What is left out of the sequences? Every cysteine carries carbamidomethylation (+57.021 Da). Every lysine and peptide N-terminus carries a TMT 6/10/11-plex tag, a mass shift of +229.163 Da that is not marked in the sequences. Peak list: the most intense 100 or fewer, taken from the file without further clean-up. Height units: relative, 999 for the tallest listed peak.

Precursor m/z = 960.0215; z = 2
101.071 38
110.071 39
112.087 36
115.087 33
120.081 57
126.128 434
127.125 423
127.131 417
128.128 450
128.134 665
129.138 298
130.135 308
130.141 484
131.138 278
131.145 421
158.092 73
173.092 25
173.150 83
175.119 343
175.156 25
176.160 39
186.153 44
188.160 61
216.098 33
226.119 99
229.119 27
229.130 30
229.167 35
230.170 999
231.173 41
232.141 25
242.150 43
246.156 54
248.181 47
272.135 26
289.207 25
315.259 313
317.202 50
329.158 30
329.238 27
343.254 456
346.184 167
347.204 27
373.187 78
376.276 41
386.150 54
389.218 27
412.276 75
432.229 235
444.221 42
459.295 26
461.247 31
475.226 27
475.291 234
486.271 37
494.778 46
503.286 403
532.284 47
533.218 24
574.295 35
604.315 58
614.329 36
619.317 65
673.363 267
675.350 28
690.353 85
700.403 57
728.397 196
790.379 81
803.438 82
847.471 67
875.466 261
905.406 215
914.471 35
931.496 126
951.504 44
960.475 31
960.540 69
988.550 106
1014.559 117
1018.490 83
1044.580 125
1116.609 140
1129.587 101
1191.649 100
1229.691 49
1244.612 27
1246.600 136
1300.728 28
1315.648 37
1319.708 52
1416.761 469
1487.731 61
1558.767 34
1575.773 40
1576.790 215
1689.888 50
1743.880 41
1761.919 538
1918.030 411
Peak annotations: y1 = 175.119 | y2 = 246.156 | y3 = 347.204 | y4 = 461.247 | y5 = 532.284 | y6 = 619.317 | y7 = 690.353 | y8 = 803.438 | y9 = 931.496 | y10 = 1044.580 | y11 = 1191.649 | y12 = 1319.708 | y13 = 1416.761 | y14 = 1576.790 | b1 = 343.254 | b2 = 503.286 | b4 = 728.397 | b5 = 875.466 | b6 = 988.550 | b7 = 1116.609 | b8 = 1229.691 | b9 = 1300.728 | y1-NH3 = 158.092 | y2-NH3 = 229.130 | y4-NH3 = 444.221 | y9-NH3 = 914.471 | y14-H2O = 1558.767 | a1 = 315.259 | a2 = 475.291 | a4 = 700.403 | a5 = 847.471 | p-NH3^2+ = 951.504 | int. TA = 173.092 | int. NT = 216.098 | int. PQ = 226.119 | int. LQ = 242.150 | int. PQF = 373.187 | int. CPQ = 386.150 | int. QFL = 389.218 | int. PQFL = 486.271 | int. CPQF = 533.218 | int. PQFLQ = 614.329 | imm(Q) = 101.071 | imm(R-NH3) = 112.087 | imm(F) = 120.081 | tag ion = 230.170 | reporter ion = 126.128 | reporter ion = 127.125 | reporter ion = 127.131 | reporter ion = 128.128 | reporter ion = 128.134 | reporter ion = 129.138 | reporter ion = 130.135 | reporter ion = 130.141 | reporter ion = 131.138 | reporter ion = 131.145 | tag ion isotope = 231.173
Top hit: LCPQFLQLASANTAR
Conf.: confident
Calculated mass: 1918.0298 Da | Error: -0.7 ppm | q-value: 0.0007 | Organism: Homo sapiens | Neutral mass: 1918.028 Da | Order taken from the database: none

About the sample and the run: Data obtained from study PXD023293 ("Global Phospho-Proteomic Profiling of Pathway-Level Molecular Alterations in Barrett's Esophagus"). Origin (species): Homo sapiens. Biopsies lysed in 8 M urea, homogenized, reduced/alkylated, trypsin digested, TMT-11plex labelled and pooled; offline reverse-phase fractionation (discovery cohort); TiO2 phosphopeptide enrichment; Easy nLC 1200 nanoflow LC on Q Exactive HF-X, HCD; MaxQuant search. Recorded for this sample: material: esophageal biopsy; multiplexed: Barrett's esophagus, paired adjacent normal and non-Barrett's control biopsies. The protease here was trypsin. Acquired on Q Exactive HF-X. Fragment m/z values are singly charged equivalents where a charge could be assigned, and as recorded otherwise.